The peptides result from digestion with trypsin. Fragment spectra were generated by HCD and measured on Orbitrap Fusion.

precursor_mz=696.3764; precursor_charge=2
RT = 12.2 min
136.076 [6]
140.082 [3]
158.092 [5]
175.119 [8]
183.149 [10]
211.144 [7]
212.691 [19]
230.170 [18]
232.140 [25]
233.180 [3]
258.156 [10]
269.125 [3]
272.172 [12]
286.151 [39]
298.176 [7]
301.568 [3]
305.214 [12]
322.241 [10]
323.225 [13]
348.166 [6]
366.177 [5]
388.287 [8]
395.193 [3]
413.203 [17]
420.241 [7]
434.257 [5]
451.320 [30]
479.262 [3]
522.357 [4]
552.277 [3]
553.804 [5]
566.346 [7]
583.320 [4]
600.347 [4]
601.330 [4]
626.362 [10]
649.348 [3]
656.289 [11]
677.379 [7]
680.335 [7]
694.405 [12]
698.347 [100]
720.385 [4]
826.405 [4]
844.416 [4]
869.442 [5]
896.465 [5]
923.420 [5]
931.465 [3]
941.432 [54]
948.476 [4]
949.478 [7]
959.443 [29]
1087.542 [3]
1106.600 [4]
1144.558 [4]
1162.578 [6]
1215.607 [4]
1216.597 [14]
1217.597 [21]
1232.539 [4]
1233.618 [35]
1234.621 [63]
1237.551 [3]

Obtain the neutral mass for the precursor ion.
Using (m/z − 1.00728) × 2, the mass is 1390.738 Da.

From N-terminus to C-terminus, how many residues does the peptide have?
Length: 9 residues.

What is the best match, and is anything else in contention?
#1 (+42.01)-SRPLSDQDK(+304.21), 99%

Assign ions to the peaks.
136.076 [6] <unknown>
140.082 [3] <unknown>
158.092 [5] <unknown>
175.119 [8] <unknown>
183.149 [10] <unknown>
211.144 [7] <unknown>
212.691 [19] <unknown>
230.170 [18] <unknown>
232.140 [25] <unknown>
233.180 [3] <unknown>
258.156 [10] <a2>
269.125 [3] <b2-17>
272.172 [12] <unknown>
286.151 [39] <b2>
298.176 [7] <int. PLS>
301.568 [3] <unknown>
305.214 [12] <tag ion>
322.241 [10] <unknown>
323.225 [13] <unknown>
348.166 [6] <unknown>
366.177 [5] <b3-17>
388.287 [8] <unknown>
395.193 [3] <unknown>
413.203 [17] <int. PLSD>
420.241 [7] <unknown>
434.257 [5] <unknown>
451.320 [30] <y1>
479.262 [3] <b4-17>
522.357 [4] <unknown>
552.277 [3] <unknown>
553.804 [5] <y7(2+)>
566.346 [7] <y2>
583.320 [4] <b5>
600.347 [4] <unknown>
601.330 [4] <unknown>
626.362 [10] <unknown>
649.348 [3] <unknown>
656.289 [11] <int. PLSDQD>
677.379 [7] <y3-17>
680.335 [7] <b6-18>
694.405 [12] <y3>
698.347 [100] <b6>
720.385 [4] <unknown>
826.405 [4] <b7>
844.416 [4] <unknown>
869.442 [5] <unknown>
896.465 [5] <y5>
923.420 [5] <b8-18>
931.465 [3] <unknown>
941.432 [54] <b8>
948.476 [4] <unknown>
949.478 [7] <unknown>
959.443 [29] <unknown>
1087.542 [3] <unknown>
1106.600 [4] <y7>
1144.558 [4] <unknown>
1162.578 [6] <unknown>
1215.607 [4] <unknown>
1216.597 [14] <unknown>
1217.597 [21] <unknown>
1232.539 [4] <unknown>
1233.618 [35] <unknown>
1234.621 [63] <unknown>
1237.551 [3] <unknown>

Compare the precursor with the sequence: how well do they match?
Compared with the calculated m/z (696.3761), the error amounts to +0.4 ppm.